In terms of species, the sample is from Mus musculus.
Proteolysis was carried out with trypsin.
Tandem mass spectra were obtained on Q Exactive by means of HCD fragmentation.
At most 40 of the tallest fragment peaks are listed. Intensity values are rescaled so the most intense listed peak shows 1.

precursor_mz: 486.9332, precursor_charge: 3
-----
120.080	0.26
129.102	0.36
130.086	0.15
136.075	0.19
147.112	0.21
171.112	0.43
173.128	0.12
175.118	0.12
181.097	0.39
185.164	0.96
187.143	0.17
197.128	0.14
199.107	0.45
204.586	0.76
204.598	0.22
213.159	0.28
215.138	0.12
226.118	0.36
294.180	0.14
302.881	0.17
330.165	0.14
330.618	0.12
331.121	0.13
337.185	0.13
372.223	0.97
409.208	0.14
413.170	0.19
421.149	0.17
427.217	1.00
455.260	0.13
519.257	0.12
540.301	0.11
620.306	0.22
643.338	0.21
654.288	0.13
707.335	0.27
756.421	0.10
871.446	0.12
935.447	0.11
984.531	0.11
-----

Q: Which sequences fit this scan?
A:
#1 VLPTIDLSTM[+15.9949]PQK (prob. 99%)

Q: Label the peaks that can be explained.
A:
| m/z | ion |
|---|---|
| 427.22 | internal PTID |
| 372.22 | y3+ |
| 185.16 | a2+ |
| 129.10 | y1-H2O+ |
| 213.16 | b2+ |
| 707.34 | y6+ |
| 620.31 | y5+ |
| 643.34 | y6-CH4SO+ |
| 147.11 | y1+ |
| 130.09 | y1-NH3+ |
| 330.17 | internal TID |
| 455.26 | y4-CH4SO+ |
| 871.45 | y8-CH4SO+ |
| 519.26 | y4+ |
| 984.53 | y9-CH4SO+ |
| 540.30 | internal PTIDL |
| 935.45 | y8+ |
| 756.42 | y7-CH4SO+ |

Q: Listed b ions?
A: b2.